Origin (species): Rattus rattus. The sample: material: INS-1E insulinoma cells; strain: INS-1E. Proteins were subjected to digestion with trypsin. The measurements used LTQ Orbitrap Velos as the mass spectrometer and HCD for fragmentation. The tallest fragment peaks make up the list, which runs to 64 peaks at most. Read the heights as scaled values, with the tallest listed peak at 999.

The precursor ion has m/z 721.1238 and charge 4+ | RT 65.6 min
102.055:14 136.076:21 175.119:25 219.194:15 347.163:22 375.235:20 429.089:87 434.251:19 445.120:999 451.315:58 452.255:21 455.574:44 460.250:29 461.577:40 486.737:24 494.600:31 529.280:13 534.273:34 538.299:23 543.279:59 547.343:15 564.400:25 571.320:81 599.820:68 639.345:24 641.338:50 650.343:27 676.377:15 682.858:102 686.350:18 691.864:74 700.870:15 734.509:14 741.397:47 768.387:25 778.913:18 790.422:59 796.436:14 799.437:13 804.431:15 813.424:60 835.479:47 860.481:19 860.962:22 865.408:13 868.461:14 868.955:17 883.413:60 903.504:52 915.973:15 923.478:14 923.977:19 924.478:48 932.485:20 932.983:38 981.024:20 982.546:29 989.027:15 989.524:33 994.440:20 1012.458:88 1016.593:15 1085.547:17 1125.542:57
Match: (+304.21)-HNVDDSLLTTVGSLLEDETYTVR, probability 0.99
PTMs: an iTRAQ 8-plex tag on the N-terminus; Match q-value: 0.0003
Identified fragments: imm E (102.06), imm Y (136.08), y1 (175.12), y3 (375.24), b6 2+ (486.74), b7-H2O 2+ (534.27), y4 (538.30), b7 2+ (543.28), b8 2+ (599.82), y5 (639.35), b9-H2O 2+ (641.34), b9 2+ (650.34), b10 2+ (700.87), y6 (768.39), b12 2+ (778.91), b13-H2O 2+ (813.42), y7-H2O (865.41), y7 (883.41), y8-H2O (994.44), y8 (1012.46), b7 (1085.55), y9 (1125.54)